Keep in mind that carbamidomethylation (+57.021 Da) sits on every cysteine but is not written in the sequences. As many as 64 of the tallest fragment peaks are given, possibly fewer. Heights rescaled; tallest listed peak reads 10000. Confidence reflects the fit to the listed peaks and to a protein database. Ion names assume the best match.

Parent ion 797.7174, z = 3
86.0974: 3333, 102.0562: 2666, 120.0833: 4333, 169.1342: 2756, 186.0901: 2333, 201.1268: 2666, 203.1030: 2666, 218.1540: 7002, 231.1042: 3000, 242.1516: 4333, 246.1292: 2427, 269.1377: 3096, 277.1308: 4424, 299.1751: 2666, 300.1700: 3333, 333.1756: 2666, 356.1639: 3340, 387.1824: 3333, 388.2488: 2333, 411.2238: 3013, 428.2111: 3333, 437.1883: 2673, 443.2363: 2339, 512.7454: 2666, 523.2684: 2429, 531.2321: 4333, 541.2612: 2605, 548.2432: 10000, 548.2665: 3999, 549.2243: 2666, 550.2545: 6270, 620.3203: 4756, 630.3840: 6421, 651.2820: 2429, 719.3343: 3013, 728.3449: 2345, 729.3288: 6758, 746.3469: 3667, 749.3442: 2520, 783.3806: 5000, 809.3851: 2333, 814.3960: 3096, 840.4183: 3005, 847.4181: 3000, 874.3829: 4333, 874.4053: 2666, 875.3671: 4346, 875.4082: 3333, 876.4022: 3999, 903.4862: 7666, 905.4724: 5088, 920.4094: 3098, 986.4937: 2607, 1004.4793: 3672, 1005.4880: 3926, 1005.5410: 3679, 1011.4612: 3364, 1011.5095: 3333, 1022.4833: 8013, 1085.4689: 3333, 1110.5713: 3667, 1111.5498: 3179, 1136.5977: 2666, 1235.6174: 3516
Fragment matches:
903.4862: y17-18^2+
218.1540: y2
783.3806: y7
620.3203: y6
120.0833: imm(F)
242.1516: int(LGA)
1110.5713: y10
86.0974: imm(L/I)
1011.5095: y9
1085.4689: b9
411.2238: int(PVVD)
847.4181: y16-17^2+
437.1883: b3
102.0562: imm(E)
201.1268: y2-17
333.1756: y3
Peptide: IYCMLGAFEPVVDLYSSLDAK (0.90)
Modified residues: only the fixed ones
Calculated monoisotopic mass: 2390.1538 Da
Mass error: -9.8 ppm
Bonds covered: 8 of 20
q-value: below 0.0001
Taxon: Homo sapiens

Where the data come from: The sample material stems from Homo sapiens. Experimental condition: strain: 201B7 induced pluripotent stem cell line (passage 32); material: cell lysate tryptic digest. Peptides were generated by digestion with trypsin. The experiment used TripleTOF 5600 as its mass spectrometer.